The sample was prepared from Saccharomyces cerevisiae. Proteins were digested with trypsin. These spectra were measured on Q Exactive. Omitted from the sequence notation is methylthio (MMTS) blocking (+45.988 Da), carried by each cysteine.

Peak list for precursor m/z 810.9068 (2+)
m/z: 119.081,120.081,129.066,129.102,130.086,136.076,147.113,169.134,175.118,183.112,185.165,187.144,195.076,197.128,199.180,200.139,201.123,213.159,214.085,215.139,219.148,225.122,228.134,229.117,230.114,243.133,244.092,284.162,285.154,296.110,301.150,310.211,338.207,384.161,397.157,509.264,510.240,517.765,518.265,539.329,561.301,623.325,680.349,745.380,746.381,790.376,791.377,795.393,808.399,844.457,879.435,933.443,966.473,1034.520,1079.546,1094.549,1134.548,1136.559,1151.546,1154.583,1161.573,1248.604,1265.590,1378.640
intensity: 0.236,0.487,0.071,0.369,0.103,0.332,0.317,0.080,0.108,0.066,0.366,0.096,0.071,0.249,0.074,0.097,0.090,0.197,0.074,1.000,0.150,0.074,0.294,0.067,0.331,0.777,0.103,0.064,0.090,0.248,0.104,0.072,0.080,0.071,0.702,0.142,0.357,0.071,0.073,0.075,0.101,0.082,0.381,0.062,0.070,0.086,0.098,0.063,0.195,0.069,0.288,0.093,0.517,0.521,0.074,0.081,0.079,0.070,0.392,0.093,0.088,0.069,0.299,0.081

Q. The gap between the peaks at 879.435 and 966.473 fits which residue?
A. The spacing comes out at 87.038. That corresponds to serine (S), residue mass 87.032.

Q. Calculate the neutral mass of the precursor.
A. The m/z less the proton mass (1.00728), all multiplied by 2, is 1619.799 Da.

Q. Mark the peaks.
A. 147.113: y(1) +K | 296.110: y(2) +C | 397.157: y(3) +T | 510.240: y(4) +I | 623.325: y(5) +L | 680.349: y(6) +G | 808.399: y(7) +Q | 879.435: y(8) +A | 966.473: y(9) +S | 1094.549: y(10) +Q | 1151.546: y(11) +G | 1265.590: y(12) +N | 746.381: y(14) 2+ +LL | 243.133: b(2) +EL | 129.102: y(1)-H2O | 130.086: y(1)-NH3 | 791.377: y(7)-NH3 | 1134.548: y(11)-NH3 | 225.122: b(2)-H2O | 338.207: b(3)-H2O | 509.264: b(5)-H2O | 795.393: b(8)-H2O | 215.139: a(2) | 200.139: int(LN-CO) | 228.134: int(LN) | 285.154: int(LNG)

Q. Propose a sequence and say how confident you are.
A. ELLNGQSAQGLITCK (99%)

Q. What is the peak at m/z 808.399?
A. The ion at m/z 808.399 is y(7), corresponding to the last 7 residues (QGLITCK), charge 1+.